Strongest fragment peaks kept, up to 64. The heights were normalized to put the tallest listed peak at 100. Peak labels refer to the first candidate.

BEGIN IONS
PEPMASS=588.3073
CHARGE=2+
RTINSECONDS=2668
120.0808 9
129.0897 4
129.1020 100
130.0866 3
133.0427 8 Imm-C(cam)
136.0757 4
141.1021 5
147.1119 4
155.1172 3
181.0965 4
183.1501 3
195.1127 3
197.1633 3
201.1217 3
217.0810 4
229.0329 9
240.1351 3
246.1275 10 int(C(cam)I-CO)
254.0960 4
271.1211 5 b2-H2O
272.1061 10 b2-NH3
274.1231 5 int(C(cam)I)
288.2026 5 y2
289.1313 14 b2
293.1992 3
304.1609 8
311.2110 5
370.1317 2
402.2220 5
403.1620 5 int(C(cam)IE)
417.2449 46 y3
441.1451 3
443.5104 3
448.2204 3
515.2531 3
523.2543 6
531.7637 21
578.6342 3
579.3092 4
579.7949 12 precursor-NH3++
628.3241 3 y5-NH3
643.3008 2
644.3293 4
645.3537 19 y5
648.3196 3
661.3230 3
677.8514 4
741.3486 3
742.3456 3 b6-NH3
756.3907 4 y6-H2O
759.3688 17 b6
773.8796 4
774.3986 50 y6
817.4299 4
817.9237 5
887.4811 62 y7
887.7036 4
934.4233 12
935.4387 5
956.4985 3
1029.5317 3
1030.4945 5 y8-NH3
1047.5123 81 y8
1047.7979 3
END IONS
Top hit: KC(cam)IELDERL
P(correct): 99%
Also possible: n/a
PTMs: carbamidomethylation on C2
Elemental formula: C49H86N14O17S
Monoisotopic mass: 1174.6016 Da
Mass error: -1.3 ppm
Share of listed intensity explained: 55%
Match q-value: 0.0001
Precursor neutral mass: 1174.600 Da
Order not fixed by the main ion series: L5-D6, R8-L9

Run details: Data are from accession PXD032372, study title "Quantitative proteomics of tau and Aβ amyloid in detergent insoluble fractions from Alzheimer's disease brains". Origin (species): Homo sapiens. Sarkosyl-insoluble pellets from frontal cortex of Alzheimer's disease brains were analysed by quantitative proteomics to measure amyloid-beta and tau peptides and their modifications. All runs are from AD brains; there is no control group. Protease: Lys-N. Spectra were acquired by HCD fragmentation; the instrument was Orbitrap Eclipse.